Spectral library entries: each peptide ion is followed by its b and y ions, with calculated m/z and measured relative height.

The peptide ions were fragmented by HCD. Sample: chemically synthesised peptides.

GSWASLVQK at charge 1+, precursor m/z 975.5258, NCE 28
	147.113/0.05 y1+
	275.171/0.47 y2+
	331.140/0.21 b3+
	374.240/1.00 y3+
	402.177/0.31 b4+
	487.324/0.45 y4+
	489.209/0.33 b5+
	602.293/0.78 b6+
	645.393/0.31 y6+
	701.362/0.66 b7+
	829.420/0.12 b8+
	831.472/0.17 y7+

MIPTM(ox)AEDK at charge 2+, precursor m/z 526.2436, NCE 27
	147.113/0.03 y1+
	245.132/0.16 b2+
	262.140/0.02 y2+
	404.181/1.00 y7++
	460.723/0.01 y8++
	462.219/0.01 y4+
	609.255/0.03 y5+
	710.303/0.05 y6+
	807.355/0.68 y7+
	920.439/0.01 y8+

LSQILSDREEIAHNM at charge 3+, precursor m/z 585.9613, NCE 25
	150.058/0.02 y1+
	201.123/0.23 b2+
	264.101/0.07 y2+
	329.182/0.18 b3+
	401.160/0.07 y3+
	442.266/0.12 b4+
	472.197/0.05 y4+
	500.237/0.04 y8++
	555.350/0.03 b5+
	557.751/0.10 y9++
	601.267/0.53 y10++
	657.809/0.98 y11++
	714.351/1.00 y12++
	746.891/0.02 b13++
	778.380/0.67 y13++
	821.896/0.71 y14++

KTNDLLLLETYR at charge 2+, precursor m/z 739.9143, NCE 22
	175.119/0.14 y1+
	230.150/0.15 b2+
	344.193/0.08 b3+
	439.230/0.35 y3+
	459.220/0.79 b4+
	568.273/0.32 y4+
	572.304/0.32 b5+
	675.867/0.12 y11++
	681.357/0.55 y5+
	685.388/0.43 b6+
	794.441/0.77 y6+
	798.472/0.38 b7+
	907.525/0.68 y7+
	911.556/0.26 b8+
	1020.609/0.80 y8+
	1040.599/0.24 b9+
	1135.636/0.14 y9+
	1249.679/0.48 y10+
	1350.726/1.00 y11+

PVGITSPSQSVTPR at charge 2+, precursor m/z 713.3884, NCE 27
	175.119/0.01 y1+
	197.128/0.25 b2+
	254.150/0.39 b3+
	272.172/0.08 y2+
	367.234/0.30 b4+
	373.219/0.08 y3+
	436.235/0.06 y8++
	468.282/0.11 b5+
	472.288/0.01 y4+
	479.751/0.03 y9++
	530.275/0.02 y10++
	555.314/0.10 b6+
	559.320/0.05 y5+
	586.817/0.01 y11++
	615.328/0.03 y12++
	652.366/0.01 b7+
	664.862/0.03 y13++
	687.378/0.02 y6+
	739.398/0.01 b8+
	774.410/0.04 y7+
	867.457/0.01 b9+
	871.463/0.71 y8+
	958.495/0.47 y9+
	1053.557/0.02 b11+
	1059.543/1.00 y10+
	1154.605/0.02 b12+
	1172.627/0.09 y11+
	1229.648/0.64 y12+
	1328.717/0.06 y13+

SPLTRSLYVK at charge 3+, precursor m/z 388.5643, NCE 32
	147.113/1.00 y1+
	185.092/0.19 b2+
	246.181/0.28 y2+
	278.166/0.05 b5++
	298.176/0.02 b3+
	321.682/0.02 b6++
	378.224/0.01 b7++
	383.235/0.02 y6++
	409.245/0.09 y3+
	433.758/0.49 y7++
	490.300/0.96 y8++
	522.329/0.02 y4+
	538.827/0.19 y9++
	555.325/0.05 b5+
	609.361/0.04 y5+
	642.357/0.01 b6+
	755.441/0.05 b7+
	765.462/0.01 y6+
	866.509/0.06 y7+
	918.504/0.04 b8+
	979.594/0.03 y8+

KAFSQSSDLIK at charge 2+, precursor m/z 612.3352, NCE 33
	147.113/0.85 y1+
	200.139/0.20 b2+
	260.197/0.33 y2+
	347.208/0.20 b3+
	373.281/0.27 y3+
	434.240/0.05 b4+
	488.308/0.11 y4+
	562.298/0.11 b5+
	575.340/0.15 y5+
	649.330/0.05 b6+
	662.372/0.34 y6+
	736.362/0.06 b7+
	790.430/0.15 y7+
	851.389/1.00 b8+
	877.463/0.72 y8+
	964.473/0.67 b9+
	1024.531/0.89 y9+
	1077.557/0.20 b10+
	1095.568/0.65 y10+

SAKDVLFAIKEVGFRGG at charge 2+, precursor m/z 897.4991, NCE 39
	159.076/0.08 b2+
	287.171/0.15 b3+
	402.198/1.00 b4+
	493.252/0.16 y5+
	501.267/0.31 b5+
	592.320/0.42 y6+
	614.351/0.14 b6+
	721.363/0.20 y7+
	849.458/0.30 y8+
	962.542/0.29 y9+
	1033.579/0.41 y10+
	1180.647/0.46 y11+
	1293.731/0.21 y12+

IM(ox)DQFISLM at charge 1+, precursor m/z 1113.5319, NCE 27
	261.127/0.15 b2+
	376.154/0.26 b3+
	504.212/0.44 b4+
	651.281/1.00 b5+
	764.365/0.49 b6+
	851.397/0.30 b7+
	964.481/0.19 b8+

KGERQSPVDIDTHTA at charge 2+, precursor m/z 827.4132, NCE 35
	191.103/0.08 y2+
	315.166/0.02 b3+
	328.162/0.42 y3+
	429.209/0.24 y4+
	441.743/0.05 b8++
	471.267/0.12 b4+
	499.257/0.37 b9++
	544.236/0.10 y5+
	555.799/0.07 b10++
	599.326/0.06 b5+
	613.312/0.32 b11++
	657.320/0.11 y6+
	663.836/0.13 b12++
	670.334/0.03 y12++
	686.358/0.11 b6+
	732.365/0.49 b13++
	772.347/0.04 y7+
	782.889/0.24 b14++
	882.479/0.13 b8+
	968.468/0.04 y9+
	997.506/1.00 b9+
	1110.590/0.12 b10+
	1225.617/0.80 b11+
	1326.665/0.19 b12+

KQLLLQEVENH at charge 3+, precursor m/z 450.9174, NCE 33
	156.077/1.00 y1+
	249.619/0.04 y4++
	257.161/0.05 b2+
	270.120/0.23 y2+
	298.710/0.01 b5++
	362.739/0.01 b6++
	370.245/0.20 b3+
	378.170/0.01 y6++
	399.162/0.18 y3+
	427.261/0.01 b7++
	483.329/0.41 b4+
	498.231/0.14 y4+
	596.413/0.14 b5+
	611.825/0.01 y10++
	627.273/0.09 y5+
	724.472/0.02 b6+
	755.332/0.01 y6+
	853.514/0.01 b7+

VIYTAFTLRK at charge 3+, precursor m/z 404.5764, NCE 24
	147.113/0.01 y1+
	213.160/0.13 b2+
	259.176/0.01 y4++
	303.214/0.01 y2+
	332.711/0.03 y5++
	368.229/0.12 y6++
	416.298/0.04 y3+
	418.753/0.20 y7++
	500.285/1.00 y8++
	517.346/0.14 y4+
	556.827/0.25 y9++
	664.414/0.19 y5+
	735.451/0.36 y6+
	836.499/0.19 y7+
	999.562/0.02 y8+

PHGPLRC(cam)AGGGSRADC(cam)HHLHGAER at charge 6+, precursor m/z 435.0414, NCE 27
	175.119/0.12 y1+
	188.103/0.04 y3++
	216.614/0.05 y4++
	235.119/0.56 b2+
	273.812/0.15 y7+++
	285.143/0.27 y5++
	292.140/0.03 b3+
	304.162/0.16 y2+
	319.499/0.03 y8+++
	341.685/0.13 y6++
	372.842/0.53 y9+++
	375.199/0.11 y3+
	409.708/0.02 b7++
	410.215/0.41 y7++
	432.220/1.00 y4+
	434.863/0.06 y11+++
	445.227/0.02 b8++
	478.744/0.15 y8++
	497.241/0.21 b15+++
	534.915/0.06 y14+++
	550.584/0.04 b16+++
	553.922/0.17 y15+++
	558.759/0.10 y9++
	569.279/0.38 y5+
	572.929/0.35 y16+++
	596.271/0.04 b17+++
	596.608/0.09 y17+++
	649.952/0.03 y18+++
	682.363/0.11 y6+
	819.422/0.02 y7+
	893.902/0.03 b17++
	894.409/0.04 y17++